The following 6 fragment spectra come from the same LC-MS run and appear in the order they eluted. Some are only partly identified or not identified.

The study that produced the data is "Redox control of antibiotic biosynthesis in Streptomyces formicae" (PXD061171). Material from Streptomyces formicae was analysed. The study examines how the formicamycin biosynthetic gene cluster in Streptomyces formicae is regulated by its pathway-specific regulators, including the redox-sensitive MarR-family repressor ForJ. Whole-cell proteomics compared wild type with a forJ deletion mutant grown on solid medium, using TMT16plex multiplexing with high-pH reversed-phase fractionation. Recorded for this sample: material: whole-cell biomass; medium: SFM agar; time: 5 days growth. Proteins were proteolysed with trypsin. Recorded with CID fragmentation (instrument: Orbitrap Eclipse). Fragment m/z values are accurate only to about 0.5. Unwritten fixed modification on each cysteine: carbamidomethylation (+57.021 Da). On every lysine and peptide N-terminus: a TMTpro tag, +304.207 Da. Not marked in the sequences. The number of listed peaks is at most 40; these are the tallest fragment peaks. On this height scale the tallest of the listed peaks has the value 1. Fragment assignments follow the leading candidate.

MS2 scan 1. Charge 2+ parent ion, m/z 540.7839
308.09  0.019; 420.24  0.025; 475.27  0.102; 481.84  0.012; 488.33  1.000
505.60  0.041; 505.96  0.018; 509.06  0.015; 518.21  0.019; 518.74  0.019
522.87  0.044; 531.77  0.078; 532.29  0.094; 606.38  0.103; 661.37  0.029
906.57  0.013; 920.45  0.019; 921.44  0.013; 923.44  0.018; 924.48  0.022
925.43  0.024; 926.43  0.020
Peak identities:
| m/z | ion |
|---|---|
| 420.24 | b1 |
| 475.27 | y4 |
| 531.77 | precursor-H2O²⁺ |
| 606.38 | b3 |
| 661.37 | y6 |
Top hit: DADAQTR
How sure: 0.30
Competing matches: anything else [0.70]

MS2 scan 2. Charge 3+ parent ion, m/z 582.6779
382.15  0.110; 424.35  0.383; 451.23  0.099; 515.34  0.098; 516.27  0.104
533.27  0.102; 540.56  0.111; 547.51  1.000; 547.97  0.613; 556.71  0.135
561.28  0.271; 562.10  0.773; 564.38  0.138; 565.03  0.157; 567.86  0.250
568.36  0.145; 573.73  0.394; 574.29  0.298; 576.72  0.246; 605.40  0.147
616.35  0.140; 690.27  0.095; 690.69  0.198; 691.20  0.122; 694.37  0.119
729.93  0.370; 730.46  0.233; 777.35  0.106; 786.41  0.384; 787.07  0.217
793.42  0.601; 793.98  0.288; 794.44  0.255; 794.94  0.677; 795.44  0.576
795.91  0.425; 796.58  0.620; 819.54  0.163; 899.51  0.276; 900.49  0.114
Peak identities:
| m/z | ion |
|---|---|
| 424.35 | b5²⁺ |
| 515.34 | y5 |
| 564.38 | a3 |
| 574.29 | b3-H2O |
| 576.72 | precursor-H2O³⁺ |
| 616.35 | b9²⁺ |
| 694.37 | b11²⁺ |
| 729.93 | b12²⁺ |
| 786.41 | b13²⁺ |
| 819.54 | a5 |
| 899.51 | y9 |
| 900.49 | y9 iso1 |
Top hit: SVTVRPTGEGVALR
How sure: 0.75
Competing matches: anything else [0.25]

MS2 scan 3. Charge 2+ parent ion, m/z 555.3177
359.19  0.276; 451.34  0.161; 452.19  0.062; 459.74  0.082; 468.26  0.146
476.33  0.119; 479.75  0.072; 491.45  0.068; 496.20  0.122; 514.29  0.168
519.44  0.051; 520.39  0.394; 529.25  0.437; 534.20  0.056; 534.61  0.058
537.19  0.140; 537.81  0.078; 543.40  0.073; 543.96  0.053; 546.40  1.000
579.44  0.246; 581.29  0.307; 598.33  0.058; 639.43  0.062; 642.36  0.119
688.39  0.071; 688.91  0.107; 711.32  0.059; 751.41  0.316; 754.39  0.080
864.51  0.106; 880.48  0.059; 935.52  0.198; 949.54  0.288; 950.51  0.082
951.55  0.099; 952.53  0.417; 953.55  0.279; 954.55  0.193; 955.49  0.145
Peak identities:
| m/z | ion |
|---|---|
| 359.19 | y3 |
| 468.26 | b1 |
| 537.19 | a2 |
| 546.40 | precursor-H2O²⁺ |
| 642.36 | y6 |
| 751.41 | b4 |
| 864.51 | b5 |
| 935.52 | b6 |
Top hit: YPADLAR
How sure: 0.45
Competing matches: anything else [0.55]

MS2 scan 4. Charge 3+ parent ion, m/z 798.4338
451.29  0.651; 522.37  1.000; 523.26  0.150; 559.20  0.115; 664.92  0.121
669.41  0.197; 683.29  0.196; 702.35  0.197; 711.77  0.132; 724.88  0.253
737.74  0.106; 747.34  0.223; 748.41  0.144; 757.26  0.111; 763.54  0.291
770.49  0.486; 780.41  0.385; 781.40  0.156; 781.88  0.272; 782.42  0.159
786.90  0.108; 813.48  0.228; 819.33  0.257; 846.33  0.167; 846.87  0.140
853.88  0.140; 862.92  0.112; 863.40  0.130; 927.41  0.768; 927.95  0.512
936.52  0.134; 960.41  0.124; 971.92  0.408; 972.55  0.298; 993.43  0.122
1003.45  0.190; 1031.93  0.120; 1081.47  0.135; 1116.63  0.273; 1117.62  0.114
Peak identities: no ion series assigned
Top hit: unidentified

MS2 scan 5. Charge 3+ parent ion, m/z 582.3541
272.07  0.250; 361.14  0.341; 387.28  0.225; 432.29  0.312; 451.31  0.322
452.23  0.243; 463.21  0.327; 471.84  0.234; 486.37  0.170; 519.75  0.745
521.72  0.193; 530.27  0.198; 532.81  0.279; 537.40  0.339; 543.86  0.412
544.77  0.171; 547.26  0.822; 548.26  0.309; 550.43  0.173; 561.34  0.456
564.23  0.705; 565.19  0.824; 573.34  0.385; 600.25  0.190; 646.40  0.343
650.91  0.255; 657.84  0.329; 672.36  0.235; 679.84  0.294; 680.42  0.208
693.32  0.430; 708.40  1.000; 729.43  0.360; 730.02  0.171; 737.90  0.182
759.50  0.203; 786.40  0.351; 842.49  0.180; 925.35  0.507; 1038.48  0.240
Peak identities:
| m/z | ion |
|---|---|
| 272.07 | y2 |
| 387.28 | y3 or y7²⁺ |
| 543.86 | b8²⁺ |
| 679.84 | b11²⁺ |
| 737.90 | b12²⁺ |
| 786.40 | b13²⁺ |
Top hit: IAVLSALLATTDPR
How sure: 0.25
Competing matches: anything else [0.75]

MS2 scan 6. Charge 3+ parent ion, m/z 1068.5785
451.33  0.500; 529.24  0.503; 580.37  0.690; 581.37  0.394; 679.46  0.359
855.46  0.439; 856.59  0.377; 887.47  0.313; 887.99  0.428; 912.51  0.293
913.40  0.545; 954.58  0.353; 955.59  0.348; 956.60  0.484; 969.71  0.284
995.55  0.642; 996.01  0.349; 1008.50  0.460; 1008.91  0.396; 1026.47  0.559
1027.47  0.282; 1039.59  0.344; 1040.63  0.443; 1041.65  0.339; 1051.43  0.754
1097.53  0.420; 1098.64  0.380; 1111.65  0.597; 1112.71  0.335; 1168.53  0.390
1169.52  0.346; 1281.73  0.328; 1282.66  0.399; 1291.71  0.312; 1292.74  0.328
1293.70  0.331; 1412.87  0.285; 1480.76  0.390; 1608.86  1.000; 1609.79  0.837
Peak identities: no ion series assigned
Top hit: unknown